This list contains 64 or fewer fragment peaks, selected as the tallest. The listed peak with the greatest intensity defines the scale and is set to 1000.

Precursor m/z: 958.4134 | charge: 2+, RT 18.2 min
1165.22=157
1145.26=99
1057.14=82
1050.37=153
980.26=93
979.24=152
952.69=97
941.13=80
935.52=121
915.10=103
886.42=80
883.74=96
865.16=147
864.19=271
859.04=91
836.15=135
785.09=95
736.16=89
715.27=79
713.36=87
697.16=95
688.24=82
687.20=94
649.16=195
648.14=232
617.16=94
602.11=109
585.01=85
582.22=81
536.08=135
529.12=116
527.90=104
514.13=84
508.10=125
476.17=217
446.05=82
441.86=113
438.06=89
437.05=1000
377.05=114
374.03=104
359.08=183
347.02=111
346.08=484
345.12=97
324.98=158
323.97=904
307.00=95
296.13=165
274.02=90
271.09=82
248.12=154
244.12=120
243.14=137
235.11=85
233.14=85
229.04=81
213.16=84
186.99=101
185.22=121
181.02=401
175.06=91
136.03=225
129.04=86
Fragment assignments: 248.12 (y2 +TK), 377.05 (y3 +E), 476.17 (y4 +V), 648.14 (y6 +GD), 864.19 (y8 +TD), 979.24 (y9 +D), 1050.37 (y10 +A), 1165.22 (y11 +D), 323.97 (b2 +YC[+57.0215]), 437.05 (b3 +L), 536.08 (b4 +V), 129.04 (y1-H2O), 359.08 (y3-H2O), 508.10 (a4), 438.06 (b3 13C), 865.16 (y8 13C), 980.26 (y9 13C)
Proposed peptide: YC[+57.0215]LVSQDADTDGDVETK (high)
Elemental formula: C78H122N20O34S
Calculated monoisotopic mass: 1914.8153 Da
Explained intensity: 43%
Bond coverage: 11 of 16
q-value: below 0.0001
Measured neutral mass: 1914.812 Da
Order not fixed by the main ion series: Y1-C2, S5-Q6, T10-D11, G12-D13, T16-K17

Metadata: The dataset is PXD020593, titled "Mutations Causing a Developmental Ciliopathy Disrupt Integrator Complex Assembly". The study's record names Drosophila melanogaster and Homo sapiens. Recorded for this sample: strain: S2. Digestion of the proteins employed trypsin. Analysis was carried out on Orbitrap Fusion. Fragment tolerance: 0.5 m/z.